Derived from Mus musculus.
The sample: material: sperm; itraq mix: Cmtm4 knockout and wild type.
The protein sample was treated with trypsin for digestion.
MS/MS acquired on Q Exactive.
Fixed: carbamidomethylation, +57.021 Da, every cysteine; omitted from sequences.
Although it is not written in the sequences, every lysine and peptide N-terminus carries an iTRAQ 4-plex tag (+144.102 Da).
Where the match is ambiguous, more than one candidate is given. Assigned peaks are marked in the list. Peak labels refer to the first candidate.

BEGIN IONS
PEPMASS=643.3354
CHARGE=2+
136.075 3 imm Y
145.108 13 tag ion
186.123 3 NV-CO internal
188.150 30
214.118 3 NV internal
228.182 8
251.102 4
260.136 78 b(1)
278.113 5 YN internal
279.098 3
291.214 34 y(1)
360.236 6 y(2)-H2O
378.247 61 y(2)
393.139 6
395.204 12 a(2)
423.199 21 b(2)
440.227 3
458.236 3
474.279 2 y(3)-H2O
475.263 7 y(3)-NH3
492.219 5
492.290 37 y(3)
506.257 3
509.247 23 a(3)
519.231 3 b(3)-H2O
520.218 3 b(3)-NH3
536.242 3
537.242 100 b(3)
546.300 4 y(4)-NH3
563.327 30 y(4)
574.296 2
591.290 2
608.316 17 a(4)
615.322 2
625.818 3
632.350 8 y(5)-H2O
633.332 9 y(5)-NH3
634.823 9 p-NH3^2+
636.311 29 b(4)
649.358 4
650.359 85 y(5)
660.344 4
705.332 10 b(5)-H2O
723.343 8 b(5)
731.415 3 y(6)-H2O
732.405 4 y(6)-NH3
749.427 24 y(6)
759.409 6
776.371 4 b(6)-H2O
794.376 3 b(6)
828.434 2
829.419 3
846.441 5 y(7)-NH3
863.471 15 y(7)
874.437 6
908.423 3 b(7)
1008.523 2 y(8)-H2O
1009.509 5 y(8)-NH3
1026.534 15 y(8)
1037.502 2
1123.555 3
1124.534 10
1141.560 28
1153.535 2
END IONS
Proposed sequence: DYNVSANSK (almost certain)
PTMs: only the fixed ones
Monoisotopic mass: 1284.6554 Da
Explained intensity: 83%
Bonds covered: 8 of 8
Precursor neutral mass: 1284.656 Da
Stretches of unproven order: none